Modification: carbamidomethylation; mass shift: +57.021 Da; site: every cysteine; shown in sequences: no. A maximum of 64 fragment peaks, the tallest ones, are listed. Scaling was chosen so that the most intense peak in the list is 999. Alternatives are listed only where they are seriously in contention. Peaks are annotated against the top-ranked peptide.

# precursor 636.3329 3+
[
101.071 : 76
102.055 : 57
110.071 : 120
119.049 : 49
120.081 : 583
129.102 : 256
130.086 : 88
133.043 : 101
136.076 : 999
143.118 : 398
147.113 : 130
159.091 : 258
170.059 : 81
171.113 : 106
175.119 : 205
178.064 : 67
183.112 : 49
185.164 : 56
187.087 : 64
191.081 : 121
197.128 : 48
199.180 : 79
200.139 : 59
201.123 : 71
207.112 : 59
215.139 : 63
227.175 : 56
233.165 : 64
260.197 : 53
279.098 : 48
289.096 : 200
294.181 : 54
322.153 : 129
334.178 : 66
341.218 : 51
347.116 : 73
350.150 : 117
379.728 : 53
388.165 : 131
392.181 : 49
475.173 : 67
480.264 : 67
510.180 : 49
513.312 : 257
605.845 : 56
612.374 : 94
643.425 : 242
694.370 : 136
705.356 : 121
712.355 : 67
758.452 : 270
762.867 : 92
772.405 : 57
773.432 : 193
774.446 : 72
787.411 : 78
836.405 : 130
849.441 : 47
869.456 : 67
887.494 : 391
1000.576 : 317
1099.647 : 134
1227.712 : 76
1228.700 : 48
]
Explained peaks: {"Imm-Y": 136.076, "a2": 143.118, "y7": 887.494, "y8": 1000.576, "y6": 758.452, "Imm-W": 159.091, "y5": 643.425, "y1": 175.119, "internal CQ": 289.096, "y11²⁺": 694.370, "y9": 1099.647, "internal CQV": 388.165, "internal YW-CO": 322.153, "internal YW": 350.150, "b2": 171.113, "Imm-C(cam)": 133.043, "internal IL-CO": 199.180, "y12²⁺": 787.411, "Imm-Q": 101.071, "y10": 1227.712, "internal WC": 347.116, "internal WCQ": 475.173, "b3": 334.178, "y3-NH3²⁺": 200.139, "Imm-E": 102.055, "y10-NH3²⁺": 605.845, "internal IL": 227.175, "y6²⁺": 379.728, "internal QVI": 341.218, "internal YWC": 510.180}
Proposed sequence: GLYWCQVIEN[Deamidated]NILKR, 98%
Theoretical neutral mass: 1905.9771 Da
Mass error: -0.1 ppm
Explained intensity: 59%
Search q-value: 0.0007
Source protein: B-cell antigen receptor complex-associated protein alpha chain (Cd79a, P11911)
Precursor neutral mass: 1905.977 Da
Order not fixed by the main ion series: G1-L2, N11-K14

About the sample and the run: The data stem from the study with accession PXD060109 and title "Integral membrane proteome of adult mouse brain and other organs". Sample origin: Mus musculus. Sample conditions: genotype: wild type; material: spleen; extract: integral membrane fraction (carbonate-extracted); time: adult. enzyme=trypsin.